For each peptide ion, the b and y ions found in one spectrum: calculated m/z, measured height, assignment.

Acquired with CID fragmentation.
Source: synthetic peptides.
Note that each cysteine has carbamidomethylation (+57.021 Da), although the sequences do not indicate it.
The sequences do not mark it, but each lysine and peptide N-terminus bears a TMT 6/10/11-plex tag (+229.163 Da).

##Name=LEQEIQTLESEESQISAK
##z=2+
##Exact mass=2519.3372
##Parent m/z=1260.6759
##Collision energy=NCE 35
mz	RA	label
376.276	150	y1
447.313	160	y2
472.297	300	b2
534.345	559	y3
600.355	300	b3
647.429	260	y4
729.398	999	b4
775.488	100	y5
842.482	689	b5
862.520	490	y6
970.541	799	b6
991.562	380	y7
1071.588	460	b7
1120.605	220	y8
1184.672	370	b8
1207.637	909	y9
1313.715	679	b9
1336.679	619	y10
1400.747	150	b10
1449.763	430	y11
1529.790	180	b11
1550.811	559	y12
1658.832	290	b12
1678.870	320	y13
1745.864	80	b13
1791.954	220	y14
1873.923	140	b14
1920.996	90	y15
1987.007	230	b15

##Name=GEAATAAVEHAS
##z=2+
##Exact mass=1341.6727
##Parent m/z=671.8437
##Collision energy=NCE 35
mz	RA	label
314.146	50	y3
416.234	20	b2
443.188	40	y4
487.271	10	b3
542.257	30	y5
558.308	40	b4
583.804	829	b10++
613.294	10	y6
619.322	999	b11++
659.356	20	b5
730.393	40	b6
801.430	130	b7
900.499	160	b8
927.453	10	y10
1029.541	400	b9

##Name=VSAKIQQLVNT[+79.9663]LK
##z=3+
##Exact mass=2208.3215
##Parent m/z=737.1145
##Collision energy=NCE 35
mz	RA	label
329.239	90	b1
376.276	410	y1
416.271	30	b2
422.786	70	b4++
442.246	20	y5++
479.328	100	b5++
487.308	40	b3
489.360	529	y2
498.788	20	y6++
543.358	230	b6++
562.818	20	y7++
607.387	559	b7++
626.847	30	y8++
663.929	529	b8++
670.374	70	y3
683.389	90	y9++
713.463	999	b9++
770.485	500	b10++
784.417	120	y4
844.566	20	b4
862.018	40	y10++
883.485	100	y5
897.536	70	y11++
917.534	30	b12++
941.052	140	y12++
957.650	40	b5
996.569	50	y6
1085.708	40	b6
1213.767	20	b7
1326.851	10	b8
1425.919	20	b9
1539.962	10	b10

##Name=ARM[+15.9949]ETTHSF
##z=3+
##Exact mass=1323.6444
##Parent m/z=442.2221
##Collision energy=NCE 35
mz	RA	label
166.086	97	y1
253.118	244	y2
367.197	73	b4++
468.245	122	b6++
491.225	49	y4
536.774	999	b7++
580.290	122	b8++

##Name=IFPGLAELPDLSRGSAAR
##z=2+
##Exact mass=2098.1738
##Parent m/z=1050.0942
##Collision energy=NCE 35
mz	RA	label
317.193	10	y3
343.254	150	b1
461.247	80	y5
490.323	350	b2
515.275	20	y10++
571.817	20	y11++
587.375	20	b3
617.348	30	y6
636.339	20	y12++
644.397	90	b4
671.857	30	y13++
704.380	50	y7
728.399	30	y14++
756.910	20	y15++
757.481	210	b5
805.436	210	y16++
817.464	869	y8
819.974	60	b13++
828.518	130	b6
878.971	110	y17++
892.001	30	b15++
927.520	70	b16++
932.491	70	y9
957.561	599	b7
963.038	170	b17++
1029.544	370	y10
1070.645	300	b8
1142.628	280	y11
1167.698	50	b9
1271.670	30	y12
1282.724	999	b10
1342.707	70	y13
1395.808	50	b11
1455.791	10	y14
1482.841	20	b12
1512.813	40	y15
1609.866	190	y16
1638.942	90	b13
1695.963	30	b14
1756.934	70	y17
1782.995	20	b15
1854.032	10	b16
1925.069	160	b17

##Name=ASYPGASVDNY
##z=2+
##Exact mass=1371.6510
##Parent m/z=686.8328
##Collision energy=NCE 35
mz	RA	label
296.124	60	y2
301.207	20	b1
388.239	50	b2
411.151	140	y3
510.219	60	y4
551.303	999	b3
597.251	310	y5
648.355	30	b4
668.289	90	y6
705.377	40	b5
776.414	450	b6
822.363	639	y8
863.446	190	b7
962.514	400	b8
985.426	40	y9
1077.541	160	b9
1191.584	20	b10

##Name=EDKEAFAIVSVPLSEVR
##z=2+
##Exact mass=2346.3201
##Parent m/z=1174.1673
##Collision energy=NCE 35
mz	RA	label
359.213	10	b1
474.240	110	b2
490.262	20	y4
603.346	10	y5
658.882	10	y12++
681.887	50	b8++
700.399	420	y6
731.421	40	b9++
774.937	30	b10++
799.467	80	y7
824.472	10	b11++
831.498	50	b3
886.499	220	y8
937.551	999	y15++
960.540	170	b4
985.568	260	y9
995.065	120	y16++
1031.577	120	b5
1037.577	10	b15++
1087.111	60	b16++
1098.652	140	y10
1178.646	80	b6
1249.683	230	b7
1316.757	150	y12
1362.767	240	b8
1387.794	220	y13
1461.835	220	b9
1516.837	80	y14
1548.867	100	b10
1647.936	110	b11
1858.073	20	b13
1874.095	140	y15
1989.122	20	y16

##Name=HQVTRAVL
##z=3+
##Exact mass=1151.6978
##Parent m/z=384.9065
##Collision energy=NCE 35
mz	RA	label
132.102	100	y1
184.118	70	b1++
229.658	80	y4++
231.170	50	y2
248.147	589	b2++
280.182	10	y5++
297.682	240	b3++
302.207	20	y3
329.716	60	y6++
348.206	100	b4++
367.229	999	b1
393.745	30	y7++
426.256	60	b5++
458.309	60	y4
461.775	190	b6++
495.288	170	b2
511.309	989	b7++
559.356	639	y5
594.356	10	b3
658.425	200	y6
786.483	10	y7

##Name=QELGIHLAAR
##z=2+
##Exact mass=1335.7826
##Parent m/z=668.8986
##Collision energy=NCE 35
mz	RA	label
246.156	30	y2
317.193	80	y3
358.229	380	b1
369.224	10	y7++
425.767	30	y8++
430.277	90	y4
454.264	999	b6++
487.271	699	b2
490.288	80	y9++
510.806	460	b7++
546.324	729	b8++
567.336	310	y5
581.843	460	b9++
600.355	350	b3
657.377	350	b4
680.420	90	y6
737.442	529	y7
770.461	749	b5
850.526	819	y8
907.520	290	b6
979.568	639	y9
1020.604	160	b7
1091.641	190	b8
1162.678	380	b9

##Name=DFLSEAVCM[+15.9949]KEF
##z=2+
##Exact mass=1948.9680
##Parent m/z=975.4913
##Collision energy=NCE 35
mz	RA	label
345.197	270	b1
492.266	290	b2
605.350	440	b3
652.387	150	y3
692.382	210	b4
799.422	80	y4
803.396	130	y11++
821.424	569	b5
828.430	190	b10++
892.461	669	b6
892.952	999	b11++
959.453	170	y5
991.530	500	b7
1058.521	150	y6
1129.558	250	y7
1151.560	170	b8
1258.601	100	y8
1298.596	40	b9
1345.633	270	y9
1458.717	80	y10
1605.785	120	y11